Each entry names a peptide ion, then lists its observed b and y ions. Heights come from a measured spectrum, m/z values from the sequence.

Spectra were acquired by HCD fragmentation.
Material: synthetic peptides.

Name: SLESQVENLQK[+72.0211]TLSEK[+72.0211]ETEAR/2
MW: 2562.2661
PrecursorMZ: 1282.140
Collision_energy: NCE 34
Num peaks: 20
175.119 504 y1
201.123 512 b2
246.156 492 y2
330.166 450 b3
417.198 154 b4
476.246 281 y4
545.257 141 b5
605.289 293 y5
644.325 160 b6
805.405 441 y6
934.448 229 y7
1000.495 185 b9
1021.480 874 y8
1134.564 467 y9
1235.611 999 y10
1435.728 742 y11
1563.786 499 y12
1676.870 210 y13
1790.913 219 y14
1919.956 233 y15

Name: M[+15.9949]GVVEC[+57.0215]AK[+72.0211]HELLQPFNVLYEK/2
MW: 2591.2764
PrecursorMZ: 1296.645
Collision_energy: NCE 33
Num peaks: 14
147.113 480 y1
205.064 306 b2
276.155 380 y2
304.133 875 b3
403.201 230 b4
439.219 794 y3
552.303 643 y4
651.371 198 y5
765.414 227 y6
1009.535 999 y8
1137.594 147 y9
1363.762 137 y11
1492.805 213 y12
1629.864 170 y13

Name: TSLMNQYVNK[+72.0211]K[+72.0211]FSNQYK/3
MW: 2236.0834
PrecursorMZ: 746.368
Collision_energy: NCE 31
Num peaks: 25
147.113 529 y1
189.087 190 b2
302.171 368 b3
310.176 166 y2
393.693 32 y6(2+)
433.212 71 b4
438.235 165 y3
493.751 17 y7(2+)
547.254 145 b5
552.278 120 y4
593.809 240 y8(2+)
639.310 796 y5
675.313 267 b6
781.896 18 y11(2+)
786.378 999 y6
838.376 131 b7
937.445 75 b8
964.465 16 b15(2+)
986.494 346 y7
1045.996 31 b16(2+)
1068.525 70 y16(2+)
1186.610 160 y8
1251.604 167 b10
1300.653 331 y9
1399.722 12 y10

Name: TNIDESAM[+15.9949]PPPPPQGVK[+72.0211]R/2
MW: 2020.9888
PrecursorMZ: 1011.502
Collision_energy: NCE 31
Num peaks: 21
175.119 97 y1
216.098 120 b2
375.235 26 y2
444.209 25 b4
524.301 39 y9(2+)
531.325 41 y4
572.827 137 y10(2+)
573.251 81 b5
659.383 13 y5
660.284 23 b6
731.321 143 b7
853.489 174 y7
878.356 108 b8
950.542 175 y8
975.409 23 b9
1047.595 248 y9
1144.647 999 y10
1169.514 40 b11
1291.683 74 y11
1362.720 21 y12
1449.752 55 y13

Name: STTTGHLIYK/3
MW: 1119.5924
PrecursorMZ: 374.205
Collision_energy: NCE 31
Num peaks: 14
147.113 999 y1
189.087 159 b2
212.134 21 y3(2+)
268.676 4 y4(2+)
310.176 158 y2
337.205 77 y5(2+)
416.240 249 y7(2+)
423.260 72 y3
466.764 248 y8(2+)
517.287 24 y9(2+)
536.344 54 y4
673.403 30 y5
730.425 125 y6
831.472 63 y7

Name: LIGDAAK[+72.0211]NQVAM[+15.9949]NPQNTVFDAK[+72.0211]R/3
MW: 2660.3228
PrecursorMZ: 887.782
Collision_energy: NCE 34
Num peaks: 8
175.119 814 y1
227.175 109 b2
446.272 671 y3
561.299 334 y4
708.367 999 y5
807.436 567 y6
908.484 438 y7
1022.527 481 y8

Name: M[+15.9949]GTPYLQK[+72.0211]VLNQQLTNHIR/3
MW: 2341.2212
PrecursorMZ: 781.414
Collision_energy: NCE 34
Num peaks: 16
175.119 534 y1
213.135 42 y3(2+)
288.203 260 y2
377.222 96 y6(2+)
425.262 213 y3
539.305 275 y4
562.302 111 y9(2+)
640.353 913 y5
753.437 999 y6
832.466 41 y13(2+)
881.495 752 y7
1009.554 437 y8
1106.555 252 b9
1123.597 553 y9
1219.639 71 b10
1236.681 177 y10

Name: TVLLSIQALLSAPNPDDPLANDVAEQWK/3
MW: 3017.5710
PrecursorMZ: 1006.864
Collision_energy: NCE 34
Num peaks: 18
147.113 288 y1
201.123 725 b2
314.207 545 b3
333.192 351 y2
427.292 120 b4
514.324 133 b5
590.293 211 y4
635.825 235 y11(2+)
661.330 385 y5
760.399 270 y6
826.503 283 b8
875.426 166 y7
940.445 122 y17(2+)
989.469 468 y8
1060.506 504 y9
1270.643 999 y11
1385.670 241 y12
1597.749 339 y14

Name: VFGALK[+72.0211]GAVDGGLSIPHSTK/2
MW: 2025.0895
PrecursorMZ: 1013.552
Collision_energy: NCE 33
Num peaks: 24
147.113 54 y1
247.144 71 b2
248.160 12 y2
304.166 226 b3
335.193 157 y3
375.203 137 b4
472.251 87 y4
488.287 26 b5
569.304 999 y5
682.388 43 y6
688.403 37 b6
745.424 18 b7
769.420 62 y7
816.461 36 b8
882.504 14 y8
915.530 13 b9
939.526 23 y9
996.547 152 y10
1111.574 110 y11
1210.643 95 y12
1281.680 60 y13
1338.701 256 y14
1538.817 71 y15
1651.901 26 y16

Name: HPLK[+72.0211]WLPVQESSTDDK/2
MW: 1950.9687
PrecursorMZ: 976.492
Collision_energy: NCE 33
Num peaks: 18
147.113 244 y1
235.119 999 b2
262.140 371 y2
348.203 73 b3
377.167 140 y3
478.214 144 y4
548.319 110 b4
565.246 159 y5
652.278 275 y6
734.398 63 b5
781.321 97 y7
847.482 167 b6
859.436 95 y14(2+)
909.380 88 y8
1105.501 619 y10
1218.585 145 y11
1387.737 165 b11
1404.664 75 y12

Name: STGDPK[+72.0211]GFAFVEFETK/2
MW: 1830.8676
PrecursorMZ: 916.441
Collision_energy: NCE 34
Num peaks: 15
147.113 999 y1
189.087 467 b2
248.160 654 y2
361.135 196 b4
377.203 159 y3
524.271 592 y4
653.314 468 y5
736.377 471 y12(2+)
752.383 347 y6
843.388 478 b15(2+)
899.451 243 y7
970.488 518 y8
1174.578 959 y10
1374.694 344 y11
1471.747 444 y12

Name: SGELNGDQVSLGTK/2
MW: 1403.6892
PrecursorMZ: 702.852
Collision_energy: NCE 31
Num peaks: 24
145.061 402 b2
147.113 157 y1
248.160 71 y2
274.103 999 b3
305.182 333 y3
387.187 101 b4
418.266 99 y4
424.230 8 y8(2+)
501.230 45 b5
505.298 403 y5
509.762 17 y10(2+)
558.252 33 b6
604.366 181 y6
630.825 5 y12(2+)
673.279 19 b7
732.425 134 y7
801.337 3 b8
847.452 131 y8
900.406 14 b9
904.473 495 y9
1018.516 570 y10
1100.522 2 b11
1131.600 169 y11
1260.643 3 y12

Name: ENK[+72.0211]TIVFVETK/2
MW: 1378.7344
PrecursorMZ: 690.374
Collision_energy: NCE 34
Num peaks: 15
147.113 203 y1
244.093 77 b2
248.160 644 y2
377.203 470 y3
444.209 325 b3
476.271 473 y4
545.257 27 b4
568.832 29 y9(2+)
623.340 907 y5
658.341 27 b5
722.408 999 y6
757.409 13 b6
835.492 672 y7
936.540 867 y8
1136.656 162 y9